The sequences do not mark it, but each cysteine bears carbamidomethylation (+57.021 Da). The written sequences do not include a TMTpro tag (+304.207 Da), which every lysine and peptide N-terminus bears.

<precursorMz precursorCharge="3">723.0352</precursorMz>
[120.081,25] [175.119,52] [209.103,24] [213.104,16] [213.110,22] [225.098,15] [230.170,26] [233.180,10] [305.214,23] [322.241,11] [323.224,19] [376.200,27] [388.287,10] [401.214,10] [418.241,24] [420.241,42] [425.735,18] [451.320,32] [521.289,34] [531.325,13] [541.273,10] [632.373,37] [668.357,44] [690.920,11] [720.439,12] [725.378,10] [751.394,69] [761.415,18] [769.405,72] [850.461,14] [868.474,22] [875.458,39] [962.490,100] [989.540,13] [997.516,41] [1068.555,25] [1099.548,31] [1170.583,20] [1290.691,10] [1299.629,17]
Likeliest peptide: DTFTVEAHSNETIGSVR
Match probability: 0.99
Formula: C86[13C]7H148N24[15N]2O33; Theoretical neutral mass: 2166.0878 Da; Mass error: -1.8 ppm; Bond coverage: 14 of 16; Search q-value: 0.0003; Protein: ubiquitinyl hydrolase 1 (Usp24, A0A8I6A2B7)
Ion assignments:
ion	m/z
y1	175.119
y4	418.241
y5	531.325
y6	632.373
y7	761.415
y8	875.458
y9	962.490
y10	1099.548
y11	1170.583
y12	1299.629
b1	420.241
b2	521.289
b3	668.357
b4	769.405
b5	868.474
b6	997.516
b7	1068.555
y4-NH3	401.214
y10-H2O²⁺	541.273
b4-H2O	751.394
b5-H2O	850.461
internal AH	209.103
internal HS	225.098
immonium F	120.081
cleaved tag	305.214

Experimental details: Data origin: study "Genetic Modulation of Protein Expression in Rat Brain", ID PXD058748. Biological source: Rattus norvegicus. Recorded for this sample: material: whole brain. The digestion used trypsin. Which instrument and fragmentation? Orbitrap Fusion and HCD.